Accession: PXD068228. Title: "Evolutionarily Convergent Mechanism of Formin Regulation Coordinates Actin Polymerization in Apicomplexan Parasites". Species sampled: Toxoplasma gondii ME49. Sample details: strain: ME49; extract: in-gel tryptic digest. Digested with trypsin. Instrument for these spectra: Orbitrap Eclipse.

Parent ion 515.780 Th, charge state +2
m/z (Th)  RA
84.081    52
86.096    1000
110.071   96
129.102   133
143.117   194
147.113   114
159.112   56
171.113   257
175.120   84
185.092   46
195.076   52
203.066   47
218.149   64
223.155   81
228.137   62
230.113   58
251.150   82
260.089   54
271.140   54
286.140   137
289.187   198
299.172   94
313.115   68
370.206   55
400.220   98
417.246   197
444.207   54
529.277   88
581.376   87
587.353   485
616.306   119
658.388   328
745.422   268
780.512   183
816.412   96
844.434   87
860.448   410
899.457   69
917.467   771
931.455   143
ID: LGDSAAVQAAK
Conf.: 99%
PTMs: none; Calculated monoisotopic mass: 1029.5455 Da; Intensity explained: 78%; Bond coverage: 9 of 10; Protein: RNA helicase (TGME49_221660, S8GJH3); Location: 401-411; Measured neutral mass: 1029.545 Da; Stretches of unproven order: A6-V7
Assignments: y1 at 147.113 | y2 at 218.149 | y3 at 289.187 | y4 at 417.246 | y6 at 587.353 | y7 at 658.388 | y8 at 745.422 | y9 at 860.448 | y10 at 917.467 | b2 at 171.113 | b3 at 286.140 | b5 at 444.207 | y1-H2O at 129.102 | y4-NH3 at 400.220 | y10-H2O at 899.457 | a2 at 143.117 | int. DS at 203.066 | int. SAA at 230.113 | int. GDS at 260.089 | int. QAA at 271.140 | int. AVQ at 299.172 | int. AAVQ at 370.206 | Imm-K-NH3 at 84.081 | Imm-L/I at 86.096